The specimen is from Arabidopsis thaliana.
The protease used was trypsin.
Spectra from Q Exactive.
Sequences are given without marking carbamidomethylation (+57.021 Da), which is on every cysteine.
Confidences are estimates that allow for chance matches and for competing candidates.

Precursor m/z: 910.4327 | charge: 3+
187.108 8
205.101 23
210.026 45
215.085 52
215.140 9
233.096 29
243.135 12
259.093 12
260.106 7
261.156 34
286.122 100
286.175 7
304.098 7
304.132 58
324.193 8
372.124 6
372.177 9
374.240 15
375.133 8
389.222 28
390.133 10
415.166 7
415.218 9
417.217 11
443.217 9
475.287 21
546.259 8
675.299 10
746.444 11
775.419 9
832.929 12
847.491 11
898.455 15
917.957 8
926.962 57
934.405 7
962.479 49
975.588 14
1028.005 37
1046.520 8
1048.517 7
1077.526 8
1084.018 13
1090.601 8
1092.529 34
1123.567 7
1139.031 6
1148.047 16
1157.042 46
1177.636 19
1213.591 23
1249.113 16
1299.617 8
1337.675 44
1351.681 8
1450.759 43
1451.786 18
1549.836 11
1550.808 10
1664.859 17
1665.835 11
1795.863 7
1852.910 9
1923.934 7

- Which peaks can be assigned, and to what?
  261.16 -> y2+; 374.24 -> y3+; 475.29 -> y4+; 746.44 -> y7+; 847.49 -> y8+; 975.59 -> y9+; 1090.60 -> y10+; 1177.64 -> y11+; 1337.68 -> y12+; 1450.76 -> y13+; 1549.84 -> y14+; 775.42 -> y14++; 1664.86 -> y15+; 832.93 -> y15++; 898.46 -> y16++; 1852.91 -> y17+; 926.96 -> y17++; 1923.93 -> y18+; 962.48 -> y18++; 1028.01 -> y19++; 1092.53 -> y20++; 1157.04 -> y21++; 1213.59 -> y22++; 1249.11 -> y23++; 1299.62 -> y24++; 233.10 -> b2+; 304.13 -> b3+; 417.22 -> b4+; 546.26 -> b5+; 675.30 -> b6+; 934.41 -> b9+; 286.18 -> y5-NH3++; 917.96 -> y17-H2O++; 1084.02 -> y20-NH3++; 1148.05 -> y21-H2O++; 215.09 -> b2-H2O+; 286.12 -> b3-H2O+; 205.10 -> a2+; 389.22 -> a4+; 215.14 -> int. TL; 243.14 -> int. IE; 259.09 -> int. EE; 260.11 -> int. MAG; 304.10 -> int. GMD; 372.12 -> int. EEM-H2O; 372.18 -> int. IEE; 375.13 -> int. AGMD; 390.13 -> int. EEM; 415.22 -> int. TAIE; 443.22 -> int. AIEE

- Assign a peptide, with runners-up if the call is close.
  MTAIEEMAGMDVLCSDKTGTLTLNK
P(correct): 99%